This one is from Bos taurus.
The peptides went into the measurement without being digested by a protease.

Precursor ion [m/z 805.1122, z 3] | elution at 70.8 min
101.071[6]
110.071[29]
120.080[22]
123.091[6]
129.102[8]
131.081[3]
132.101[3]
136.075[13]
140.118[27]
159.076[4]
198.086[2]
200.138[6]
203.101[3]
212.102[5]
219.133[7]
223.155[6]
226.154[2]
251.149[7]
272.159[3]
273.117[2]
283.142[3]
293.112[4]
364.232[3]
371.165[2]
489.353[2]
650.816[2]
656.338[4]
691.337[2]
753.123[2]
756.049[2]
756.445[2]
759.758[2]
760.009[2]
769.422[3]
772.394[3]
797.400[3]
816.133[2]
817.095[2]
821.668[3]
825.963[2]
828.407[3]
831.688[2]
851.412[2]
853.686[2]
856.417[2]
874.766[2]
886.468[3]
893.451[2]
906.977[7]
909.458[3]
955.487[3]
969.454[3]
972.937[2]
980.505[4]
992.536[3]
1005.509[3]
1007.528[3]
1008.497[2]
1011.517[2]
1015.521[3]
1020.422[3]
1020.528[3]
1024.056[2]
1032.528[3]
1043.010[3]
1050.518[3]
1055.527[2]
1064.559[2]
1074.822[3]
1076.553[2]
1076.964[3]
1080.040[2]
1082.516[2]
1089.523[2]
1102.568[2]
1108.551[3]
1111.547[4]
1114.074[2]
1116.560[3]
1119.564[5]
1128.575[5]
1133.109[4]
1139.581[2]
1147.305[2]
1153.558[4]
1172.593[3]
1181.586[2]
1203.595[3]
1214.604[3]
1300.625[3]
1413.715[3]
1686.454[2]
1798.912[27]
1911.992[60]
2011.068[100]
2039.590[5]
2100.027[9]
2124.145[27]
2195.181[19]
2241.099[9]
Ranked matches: {"VPPHPQDLEFTRLPNGLVIASL": "75%"}
Explained peaks: y1 132.101, y2 219.133, b16 1798.912, b17 1911.992, b18 2011.068, b19 2124.145, b20 2195.181, y3-H2O 272.159, int(AS-CO) 131.081, int(AS) 159.076, int(PN) 212.102, Imm-Q 101.071, Imm-H 110.071, Imm-F 120.080